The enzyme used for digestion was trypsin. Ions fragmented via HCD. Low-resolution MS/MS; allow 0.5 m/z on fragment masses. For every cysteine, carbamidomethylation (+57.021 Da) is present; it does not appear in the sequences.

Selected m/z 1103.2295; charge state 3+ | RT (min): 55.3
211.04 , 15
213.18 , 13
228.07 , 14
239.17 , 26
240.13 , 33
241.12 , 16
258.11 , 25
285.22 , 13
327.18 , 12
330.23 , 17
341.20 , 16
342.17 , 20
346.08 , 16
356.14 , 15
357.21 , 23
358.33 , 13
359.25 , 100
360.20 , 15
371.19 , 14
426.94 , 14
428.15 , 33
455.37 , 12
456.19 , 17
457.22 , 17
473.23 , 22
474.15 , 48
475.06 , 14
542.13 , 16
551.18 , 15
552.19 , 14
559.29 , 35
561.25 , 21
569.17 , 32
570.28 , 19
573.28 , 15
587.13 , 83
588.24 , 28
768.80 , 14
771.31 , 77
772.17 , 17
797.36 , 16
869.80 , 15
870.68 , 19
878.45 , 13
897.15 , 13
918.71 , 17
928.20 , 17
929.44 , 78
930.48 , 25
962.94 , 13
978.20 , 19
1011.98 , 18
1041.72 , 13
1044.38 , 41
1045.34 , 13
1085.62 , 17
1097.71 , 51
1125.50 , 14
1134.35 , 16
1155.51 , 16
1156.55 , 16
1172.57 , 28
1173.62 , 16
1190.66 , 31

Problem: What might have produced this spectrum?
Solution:
1) KETDLPIMLNVSMHEQGVLQDGTPLSDALR 99%

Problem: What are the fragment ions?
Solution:
359.25 y3
587.13 b5
929.44 y9
771.31 y7
474.15 y4 or b4
1044.38 y10
240.13 b2-H2O
1190.66 y22 2+
588.24 b5 isotope
1172.57 y11
258.11 b2
930.48 y9 isotope
561.25 y5
342.17 y3-NH3 or b3-NH3
1011.98 b18 2+
457.22 y4-NH3 or b4-NH3
918.71 y17 2+
456.19 b4-H2O or y4-H2O
772.17 y7 isotope
1155.51 b10
1173.62 y11 isotope
797.36 b7
341.20 y3-H2O or b3-H2O
1134.35 y21 2+
360.20 y3 isotope
1045.34 y10 isotope
962.94 b17 2+

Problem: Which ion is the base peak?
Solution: m/z 359.25 is due to y3, that is, the last 3 residues (ALR), charge 1+.